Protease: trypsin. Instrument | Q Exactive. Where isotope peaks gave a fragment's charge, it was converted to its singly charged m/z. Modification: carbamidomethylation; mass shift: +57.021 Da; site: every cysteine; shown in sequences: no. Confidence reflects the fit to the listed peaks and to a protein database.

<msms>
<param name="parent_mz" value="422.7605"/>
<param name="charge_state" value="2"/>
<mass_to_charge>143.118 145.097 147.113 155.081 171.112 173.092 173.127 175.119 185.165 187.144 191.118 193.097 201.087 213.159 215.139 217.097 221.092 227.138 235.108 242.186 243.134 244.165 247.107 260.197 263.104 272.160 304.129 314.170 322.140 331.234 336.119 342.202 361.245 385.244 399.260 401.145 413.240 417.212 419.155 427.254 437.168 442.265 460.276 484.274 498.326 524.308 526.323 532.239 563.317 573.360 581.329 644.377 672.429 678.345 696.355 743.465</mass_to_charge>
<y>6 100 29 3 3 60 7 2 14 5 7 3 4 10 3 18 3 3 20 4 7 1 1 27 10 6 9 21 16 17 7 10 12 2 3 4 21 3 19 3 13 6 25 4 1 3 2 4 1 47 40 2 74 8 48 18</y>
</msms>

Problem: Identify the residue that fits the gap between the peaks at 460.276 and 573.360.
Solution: The gap equals 113.084 and corresponds to leucine or isoleucine (L/I), which has a residue mass of 113.084.

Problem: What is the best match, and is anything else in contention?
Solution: {"TAVIEALK": "99%"}

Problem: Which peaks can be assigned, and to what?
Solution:
147.113: y1
260.197: y2
331.234: y3
460.276: y4
573.360: y5
672.429: y6
743.465: y7
173.092: b2
272.160: b3
385.244: b4
242.186: y2-H2O
442.265: y4-H2O
155.081: b2-H2O
145.097: a2
244.165: a3
143.118: AV-CO internal
171.112: AV internal
185.165: VI-CO internal
201.087: EA internal
213.159: VI internal
215.139: IE-CO internal
243.134: IE internal
314.170: IEA internal
342.202: VIE internal
413.240: AVIE internal
427.254: IEAL internal